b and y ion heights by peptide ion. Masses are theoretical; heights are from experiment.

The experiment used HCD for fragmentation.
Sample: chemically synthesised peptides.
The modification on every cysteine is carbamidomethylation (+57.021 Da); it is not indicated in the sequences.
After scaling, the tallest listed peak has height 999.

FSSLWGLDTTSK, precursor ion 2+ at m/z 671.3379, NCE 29
#1 147.113: 40 <y1+>
#2 234.145: 30 <y2+>
#3 235.108: 310 <b2+>
#4 322.140: 300 <b3+>
#5 335.193: 50 <y3+>
#6 435.224: 60 <b4+>
#7 436.240: 80 <y4+>
#8 454.230: 60 <y8++>
#9 551.267: 120 <y5+>
#10 621.303: 70 <b5+>
#11 664.351: 100 <y6+>
#12 721.373: 839 <y7+>
#13 907.452: 999 <y8+>
#14 1020.536: 190 <y9+>
#15 1107.568: 460 <y10+>

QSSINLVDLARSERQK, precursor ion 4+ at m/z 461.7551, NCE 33
#1 147.113: 40 <y1+>
#2 216.098: 30 <b2+>
#3 303.130: 20 <b3+>
#4 368.204: 20 <y9+++>
#5 416.214: 30 <b4+>
#6 437.746: 50 <y7++>
#7 494.288: 250 <y8++>
#8 530.257: 90 <b5+>
#9 551.802: 999 <y9++>
#10 601.336: 440 <y10++>
#11 643.341: 30 <b6+>
#12 647.347: 20 <y5+>
#13 657.878: 110 <y11++>
#14 714.900: 80 <y12++>
#15 857.436: 10 <b8+>

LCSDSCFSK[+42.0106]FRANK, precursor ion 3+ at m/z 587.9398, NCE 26
#1 147.113: 10 <y1+>
#2 274.122: 120 <b2+>
#3 446.754: 10 <y7++>
#4 488.294: 10 <y4+>
#5 520.288: 20 <y8++>
#6 600.303: 30 <y9++>
#7 635.362: 20 <y5+>
#8 643.819: 130 <y10++>
#9 701.333: 90 <y11++>
#10 744.849: 999 <y12++>
#11 805.468: 10 <y6+>
#12 824.864: 509 <y13++>
#13 892.500: 30 <y7+>
#14 1039.568: 20 <y8+>

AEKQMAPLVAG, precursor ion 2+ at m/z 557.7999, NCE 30
#1 147.076: 679 <y2+>
#2 201.087: 90 <b2+>
#3 246.145: 180 <y3+>
#4 329.182: 50 <b3+>
#5 330.163: 60 <b6++>
#6 378.689: 699 <b7++>
#7 435.231: 320 <b8++>
#8 456.282: 260 <y5+>
#9 484.765: 170 <b9++>
#10 520.284: 20 <b10++>
#11 527.319: 70 <y6+>
#12 588.281: 120 <b5+>
#13 659.318: 450 <b6+>
#14 756.371: 30 <b7+>
#15 869.455: 999 <b8+>
#16 914.513: 50 <y9+>
#17 968.523: 280 <b9+>

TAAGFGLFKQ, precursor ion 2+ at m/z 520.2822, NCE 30
#1 147.076: 999 <y1+>
#2 173.092: 519 <b2+>
#3 244.129: 250 <b3+>
#4 275.171: 160 <y2+>
#5 301.151: 90 <b4+>
#6 370.211: 50 <y6++>
#7 422.240: 160 <y3+>
#8 592.345: 190 <y5+>
#9 739.414: 60 <y6+>
#10 796.435: 310 <y7+>
#11 867.472: 589 <y8+>
#12 938.509: 60 <y9+>

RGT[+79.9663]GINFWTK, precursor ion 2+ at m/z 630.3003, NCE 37
#1 147.113: 569 <y1+>
#2 214.130: 130 <b2+>
#3 248.160: 599 <y2+>
#4 395.144: 120 <b3+>
#5 434.240: 170 <y3+>
#6 565.249: 60 <b5+>
#7 581.308: 999 <y4+>
#8 679.292: 390 <b6+>
#9 695.351: 50 <y5+>
#10 826.361: 340 <b7+>
#11 865.457: 60 <y7+>

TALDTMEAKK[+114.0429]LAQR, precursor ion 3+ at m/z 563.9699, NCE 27
#1 173.092: 260 <b2+>
#2 175.119: 20 <y1+>
#3 286.176: 30 <b3+>
#4 303.178: 10 <y2+>
#5 374.215: 30 <y3+>
#6 401.203: 20 <b4+>
#7 464.788: 30 <y7++>
#8 487.299: 30 <y4+>
#9 529.309: 50 <y8++>
#10 594.830: 80 <y9++>
#11 645.353: 250 <y10++>
#12 694.366: 30 <b12++>
#13 702.867: 599 <y11++>
#14 759.409: 999 <y12++>
#15 794.927: 130 <y13++>
#16 857.532: 10 <y6+>
#17 928.569: 20 <y7+>

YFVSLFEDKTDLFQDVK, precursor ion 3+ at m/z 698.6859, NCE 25
#1 147.113: 20 <y1+>
#2 246.181: 80 <y2+>
#3 311.139: 420 <b2+>
#4 361.208: 20 <y3+>
#5 410.207: 60 <b3+>
#6 489.267: 20 <y4+>
#7 497.239: 20 <b4+>
#8 604.812: 30 <y10++>
#9 636.335: 30 <y5+>
#10 669.333: 30 <y11++>
#11 742.867: 180 <y12++>
#12 749.419: 30 <y6+>
#13 799.409: 90 <y13++>
#14 842.925: 559 <y14++>
#15 864.446: 20 <y7+>
#16 892.459: 999 <y15++>
#17 965.494: 30 <y8+>
#18 965.993: 160 <y16++>
#19 1093.589: 10 <y9+>
#20 1208.616: 10 <y10+>

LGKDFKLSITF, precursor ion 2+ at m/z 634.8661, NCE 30
#1 166.086: 340 <y1+>
#2 171.113: 70 <b2+>
#3 267.134: 999 <y2+>
#4 299.208: 50 <b3+>
#5 380.218: 50 <y3+>
#6 414.235: 190 <b4+>
#7 445.261: 80 <b8++>
#8 501.803: 150 <b9++>
#9 549.813: 200 <y9++>
#10 552.327: 300 <b10++>
#11 561.303: 150 <b5+>
#12 578.324: 270 <y10++>
#13 689.398: 130 <b6+>
#14 708.429: 70 <y6+>
#15 802.482: 170 <b7+>
#16 855.497: 130 <y7+>
#17 889.514: 270 <b8+>
#18 970.524: 230 <y8+>
#19 1002.598: 320 <b9+>
#20 1098.619: 40 <y9+>
#21 1103.646: 100 <b10+>
#22 1155.641: 40 <y10+>